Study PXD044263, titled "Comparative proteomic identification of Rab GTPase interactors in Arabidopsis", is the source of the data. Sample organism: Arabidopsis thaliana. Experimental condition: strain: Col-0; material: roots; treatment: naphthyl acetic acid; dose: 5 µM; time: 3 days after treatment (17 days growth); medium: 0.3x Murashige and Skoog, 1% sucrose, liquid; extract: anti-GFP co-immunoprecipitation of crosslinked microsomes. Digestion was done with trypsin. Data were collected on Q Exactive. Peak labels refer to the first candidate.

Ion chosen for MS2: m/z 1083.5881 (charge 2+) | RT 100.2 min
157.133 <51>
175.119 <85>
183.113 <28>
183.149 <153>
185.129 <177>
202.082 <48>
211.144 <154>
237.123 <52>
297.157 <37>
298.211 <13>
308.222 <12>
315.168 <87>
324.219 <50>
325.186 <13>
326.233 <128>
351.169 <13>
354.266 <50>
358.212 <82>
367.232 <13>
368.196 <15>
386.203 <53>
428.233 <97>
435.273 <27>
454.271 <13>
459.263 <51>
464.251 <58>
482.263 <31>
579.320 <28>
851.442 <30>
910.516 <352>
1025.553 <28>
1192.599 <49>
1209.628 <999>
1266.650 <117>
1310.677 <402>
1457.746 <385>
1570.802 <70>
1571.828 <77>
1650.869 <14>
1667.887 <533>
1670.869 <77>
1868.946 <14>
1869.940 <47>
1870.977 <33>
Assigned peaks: 175.119: y1, 435.273: y3, 910.516: y7, 1025.553: y8, 1209.628: y10, 1310.677: y11, 1457.746: y12, 1667.887: y14, 1868.946: y16, 185.129: b2, 298.211: b3, 1192.599: y10-NH3, 1650.869: y14-NH3, 367.232: b4-H2O, 482.263: b5-NH3, 579.320: b6-NH3, 157.133: a2, 183.149: internal PL-CO, 202.082: internal SN, 211.144: internal PL, 297.157: internal ISN-H2O, 315.168: internal ISN, 325.186: internal NPL, 358.212: internal PLF, 386.203: internal AISN, 459.263: internal PLFT
ID: IAISNPLFTPSDFNTLFIR (confident)
Elemental formula: C102H156N24O28 | Intensity explained: 80% | Bonds covered: 10 of 18 | Neutral mass: 2165.162 Da | Stretches of unproven order: I1-A2, S4-N5, P6-L7, P10-S11, F13-L16, F17-I18